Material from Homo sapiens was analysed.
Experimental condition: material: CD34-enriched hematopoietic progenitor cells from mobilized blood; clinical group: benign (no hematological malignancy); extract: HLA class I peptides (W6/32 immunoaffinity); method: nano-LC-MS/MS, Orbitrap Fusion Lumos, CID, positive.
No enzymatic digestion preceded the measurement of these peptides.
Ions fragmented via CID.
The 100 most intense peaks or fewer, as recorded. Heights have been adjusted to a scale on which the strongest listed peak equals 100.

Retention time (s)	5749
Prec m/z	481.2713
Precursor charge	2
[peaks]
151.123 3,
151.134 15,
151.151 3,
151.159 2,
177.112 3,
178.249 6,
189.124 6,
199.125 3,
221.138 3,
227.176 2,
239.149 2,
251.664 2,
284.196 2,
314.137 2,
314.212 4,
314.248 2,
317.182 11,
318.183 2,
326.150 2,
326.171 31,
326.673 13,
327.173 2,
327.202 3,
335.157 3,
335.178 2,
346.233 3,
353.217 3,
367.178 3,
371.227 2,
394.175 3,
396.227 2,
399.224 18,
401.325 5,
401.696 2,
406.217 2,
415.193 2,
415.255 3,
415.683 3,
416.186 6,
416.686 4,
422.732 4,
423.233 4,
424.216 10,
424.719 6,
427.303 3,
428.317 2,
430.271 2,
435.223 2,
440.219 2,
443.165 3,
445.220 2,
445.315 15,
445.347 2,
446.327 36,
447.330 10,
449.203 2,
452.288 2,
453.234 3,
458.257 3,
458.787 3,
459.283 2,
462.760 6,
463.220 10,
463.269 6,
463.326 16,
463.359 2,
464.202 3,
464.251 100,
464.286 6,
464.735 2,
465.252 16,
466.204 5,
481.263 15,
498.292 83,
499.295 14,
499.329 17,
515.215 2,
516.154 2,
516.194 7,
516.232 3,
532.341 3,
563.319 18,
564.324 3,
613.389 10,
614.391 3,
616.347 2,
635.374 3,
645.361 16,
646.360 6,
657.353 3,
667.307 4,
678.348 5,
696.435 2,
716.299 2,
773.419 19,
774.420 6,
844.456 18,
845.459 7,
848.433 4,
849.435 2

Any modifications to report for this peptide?
No, none to report.

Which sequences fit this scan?
GLLDVFQAV
ID confidence: confident

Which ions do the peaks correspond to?
189.12  y2 +AV
317.18  y3 +Q
464.25  y4 +F
563.32  y5 +V
678.35  y6 +D
284.20  b3 +GLL
399.22  b4 +D
498.29  b5 +V
645.36  b6 +F
773.42  b7 +Q
844.46  b8 +A
371.23  a4
227.18  int LL
318.18  y3 13C
465.25  y4 13C
499.30  b5 13C
564.32  y5 13C
646.36  b6 13C
774.42  b7 13C
845.46  b8 13C

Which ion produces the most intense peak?
Ion: y4. m/z: 464.251. Corresponds to the last 4 residues (FQAV), charge 1+.

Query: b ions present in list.
b3, b4, b5, b6, b7 and b8.

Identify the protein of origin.
Receptor-type tyrosine-protein phosphatase epsilon (PTPRE, P23469), residues 654 to 662.

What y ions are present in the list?
y2, y3, y4, y5 and y6.